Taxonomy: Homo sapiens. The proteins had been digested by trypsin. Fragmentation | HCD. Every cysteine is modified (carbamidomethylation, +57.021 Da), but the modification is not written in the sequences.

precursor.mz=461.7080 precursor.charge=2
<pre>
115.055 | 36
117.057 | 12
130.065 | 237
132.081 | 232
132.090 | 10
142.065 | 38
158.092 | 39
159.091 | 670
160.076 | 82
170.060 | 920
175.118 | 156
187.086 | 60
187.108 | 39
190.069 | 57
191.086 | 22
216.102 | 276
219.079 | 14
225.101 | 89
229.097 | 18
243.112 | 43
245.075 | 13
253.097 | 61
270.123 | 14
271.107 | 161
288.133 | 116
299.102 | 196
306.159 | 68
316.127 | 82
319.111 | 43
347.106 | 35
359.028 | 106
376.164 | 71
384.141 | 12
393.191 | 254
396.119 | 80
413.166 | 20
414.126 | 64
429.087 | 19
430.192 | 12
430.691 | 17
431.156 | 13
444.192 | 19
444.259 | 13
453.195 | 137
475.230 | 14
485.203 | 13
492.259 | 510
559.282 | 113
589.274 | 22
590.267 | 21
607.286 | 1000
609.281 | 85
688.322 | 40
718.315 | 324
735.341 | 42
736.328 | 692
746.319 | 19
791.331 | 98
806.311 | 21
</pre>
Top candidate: WQ(+0.98)DVSMR
Chance of being right: 99%
Close rivals: none found
Mods: deamidation on Q2
Elemental formula: C39H59N11O13S
Calculated monoisotopic mass: 921.4015 Da
Mass error: -0.0 ppm
Bonds covered: 6 of 6
Source protein: Histo-blood group ABO system transferase (ABO, P16442)
Species: Homo sapiens
Order taken from the database: none
Interpreted peaks:
| m/z | ion |
|---|---|
| 175.12 | y1 |
| 306.16 | y2 |
| 393.19 | y3 |
| 492.26 | y4 |
| 607.29 | y5 |
| 736.33 | y6 |
| 316.13 | b2 |
| 431.16 | b3 |
| 158.09 | y1-NH3 |
| 376.16 | y3-NH3 |
| 475.23 | y4-NH3 |
| 589.27 | y5-H2O |
| 718.32 | y6-H2O |
| 299.10 | b2-NH3 |
| 414.13 | b3-NH3 |
| 288.13 | a2 |
| 453.20 | parent-NH3++ |
| 187.11 | int(VS) |
| 191.09 | int(SM-CO) |
| 219.08 | int(SM) |
| 245.08 | int(Q(+0.98)D) |
| 159.09 | immonium W |